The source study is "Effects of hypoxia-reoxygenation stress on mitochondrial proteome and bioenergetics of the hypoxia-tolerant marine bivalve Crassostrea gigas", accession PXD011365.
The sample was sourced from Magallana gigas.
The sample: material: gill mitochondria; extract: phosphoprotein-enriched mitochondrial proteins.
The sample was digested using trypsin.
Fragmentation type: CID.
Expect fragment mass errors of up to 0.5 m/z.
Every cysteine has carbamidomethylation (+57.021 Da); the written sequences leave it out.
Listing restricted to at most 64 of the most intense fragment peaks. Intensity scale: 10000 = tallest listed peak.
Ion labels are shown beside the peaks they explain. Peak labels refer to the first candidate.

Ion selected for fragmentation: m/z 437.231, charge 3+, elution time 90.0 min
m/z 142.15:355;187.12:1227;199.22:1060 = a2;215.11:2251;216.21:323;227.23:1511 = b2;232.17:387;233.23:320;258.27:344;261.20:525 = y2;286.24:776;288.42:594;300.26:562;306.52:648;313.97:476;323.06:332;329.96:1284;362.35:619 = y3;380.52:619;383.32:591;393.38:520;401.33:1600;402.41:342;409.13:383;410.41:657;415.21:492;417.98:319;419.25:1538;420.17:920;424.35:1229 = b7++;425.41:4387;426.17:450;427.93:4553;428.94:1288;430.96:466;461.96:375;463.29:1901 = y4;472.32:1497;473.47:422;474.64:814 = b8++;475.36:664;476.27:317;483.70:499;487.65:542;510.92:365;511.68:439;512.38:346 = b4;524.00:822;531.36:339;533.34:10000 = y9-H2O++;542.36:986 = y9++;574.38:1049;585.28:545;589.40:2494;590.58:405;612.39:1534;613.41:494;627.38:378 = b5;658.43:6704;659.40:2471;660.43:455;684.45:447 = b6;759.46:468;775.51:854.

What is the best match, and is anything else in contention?
LIVWDGYTTNK 99%

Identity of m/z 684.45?
m/z 684.45 is labelled b6, which refers to the first 6 residues (LIVWDG), charge 1+.